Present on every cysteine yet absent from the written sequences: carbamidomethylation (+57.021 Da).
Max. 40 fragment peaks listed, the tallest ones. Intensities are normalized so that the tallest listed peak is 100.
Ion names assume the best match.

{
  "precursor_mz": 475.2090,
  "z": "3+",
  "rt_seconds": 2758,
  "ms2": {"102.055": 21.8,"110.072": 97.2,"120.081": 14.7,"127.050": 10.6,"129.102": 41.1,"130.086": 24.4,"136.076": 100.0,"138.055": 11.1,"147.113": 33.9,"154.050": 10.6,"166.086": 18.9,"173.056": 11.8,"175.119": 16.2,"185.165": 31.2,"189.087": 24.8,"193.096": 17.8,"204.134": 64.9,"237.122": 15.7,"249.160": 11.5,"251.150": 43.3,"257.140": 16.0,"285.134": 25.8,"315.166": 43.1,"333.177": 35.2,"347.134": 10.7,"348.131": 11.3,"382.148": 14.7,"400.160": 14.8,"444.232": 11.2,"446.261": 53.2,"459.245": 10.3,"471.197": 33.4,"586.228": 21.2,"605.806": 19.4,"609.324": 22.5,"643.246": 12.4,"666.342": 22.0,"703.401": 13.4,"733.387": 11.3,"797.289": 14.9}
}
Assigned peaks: y1 147.113; y2 204.134; y3 333.177; y4 446.261; y5 609.324; y6 666.342; b2 285.134; b3 400.160; b4 471.197; b5 586.228; b6 643.246; y1-H2O 129.102; y1-NH3 130.086; y3-H2O 315.166; b3-H2O 382.148; b8-H2O 797.289; a2 257.140; int(DG) 173.056; E immonium 102.055; H immonium 110.072; F immonium 120.081; Y immonium 136.076
Plausible peptides:
#1 HFDADGN[Deamidated]GYIEGK - 0.99
Elemental formula: C62H86N16O23
Theoretical neutral mass: 1422.6052 Da
Precursor error: -0.0 ppm
Cleavages seen: 11 of 12
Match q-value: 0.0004
From protein: Calretinin (Calb2, Q08331)
Order not fixed by the main ion series: H1-F2

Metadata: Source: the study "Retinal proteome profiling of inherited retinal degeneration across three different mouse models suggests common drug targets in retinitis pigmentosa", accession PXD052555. Sample source (organism): Mus musculus. Experimental condition: material: retina; genotype: wild type; health: healthy; time: postnatal day 38; setting: dark rearing to postnatal day 28, then cyclic light rearing for 9 days; sex: male. The peptides result from digestion with trypsin. Instrument and fragmentation method: Q Exactive, HCD.